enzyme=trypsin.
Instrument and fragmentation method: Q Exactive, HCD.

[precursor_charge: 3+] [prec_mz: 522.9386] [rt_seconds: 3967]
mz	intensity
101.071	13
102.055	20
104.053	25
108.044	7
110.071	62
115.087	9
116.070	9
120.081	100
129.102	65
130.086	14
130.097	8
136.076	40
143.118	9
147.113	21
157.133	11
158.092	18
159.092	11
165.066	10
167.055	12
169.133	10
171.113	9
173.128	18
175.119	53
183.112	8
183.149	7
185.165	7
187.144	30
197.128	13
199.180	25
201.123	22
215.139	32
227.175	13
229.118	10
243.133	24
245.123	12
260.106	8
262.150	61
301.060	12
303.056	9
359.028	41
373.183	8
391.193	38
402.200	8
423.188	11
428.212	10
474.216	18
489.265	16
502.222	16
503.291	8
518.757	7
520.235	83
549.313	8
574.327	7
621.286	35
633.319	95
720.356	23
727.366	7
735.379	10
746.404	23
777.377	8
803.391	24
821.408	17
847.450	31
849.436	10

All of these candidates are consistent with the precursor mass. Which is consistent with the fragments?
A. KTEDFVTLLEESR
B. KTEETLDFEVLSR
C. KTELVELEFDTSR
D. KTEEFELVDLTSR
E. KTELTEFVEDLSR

Pick A, KTEDFVTLLEESR.

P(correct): 0.99
Peak labels:
120.081	F immonium
633.319	y5
520.235	y4
262.150	y2
175.119	y1
391.193	y3
621.286	b5
215.139	internal-TL
847.450	y7
187.144	internal-TL-CO
199.180	internal-LL-CO
243.133	internal-LE
803.391	b7-H2O
746.404	y6
720.356	b6
201.123	internal-VT
102.055	E immonium
474.216	b4
173.128	internal-VT-CO
158.092	y1-NH3
821.408	b7
502.222	y4-H2O
197.128	internal-TL-H2O
227.175	internal-LL
245.123	y2-NH3
373.183	y3-H2O
183.112	internal-VT-H2O
402.200	b7-H2O 2+